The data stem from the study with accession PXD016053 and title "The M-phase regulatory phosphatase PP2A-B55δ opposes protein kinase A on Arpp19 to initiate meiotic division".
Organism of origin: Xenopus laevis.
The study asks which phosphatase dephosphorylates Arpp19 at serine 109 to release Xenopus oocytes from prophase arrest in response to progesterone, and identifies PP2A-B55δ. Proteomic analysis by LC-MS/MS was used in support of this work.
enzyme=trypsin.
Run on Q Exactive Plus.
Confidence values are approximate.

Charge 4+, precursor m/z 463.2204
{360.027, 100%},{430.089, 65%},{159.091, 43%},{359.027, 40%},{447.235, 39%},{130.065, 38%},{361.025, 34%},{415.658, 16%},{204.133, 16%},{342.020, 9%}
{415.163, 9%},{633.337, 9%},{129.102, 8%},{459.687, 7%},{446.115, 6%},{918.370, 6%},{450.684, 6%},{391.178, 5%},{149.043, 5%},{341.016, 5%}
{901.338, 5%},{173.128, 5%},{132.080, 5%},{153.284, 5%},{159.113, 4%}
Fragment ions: y1-H2O = 129.102, imm(W) = 159.091, y2 = 204.133, b7-H2O^2 = 415.163, b7-NH3^2 = 415.658, y4 = 447.235, b8-H2O^2 = 450.684, b8^2 = 459.687, y6 = 633.337, b8-NH3 = 901.338, b8 = 918.370
Putative IDs:
- QEHAHEDAIWSVGWGK (highly likely, 90%)
Formula: C83H116N24O25
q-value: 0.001
Neutral mass: 1848.852 Da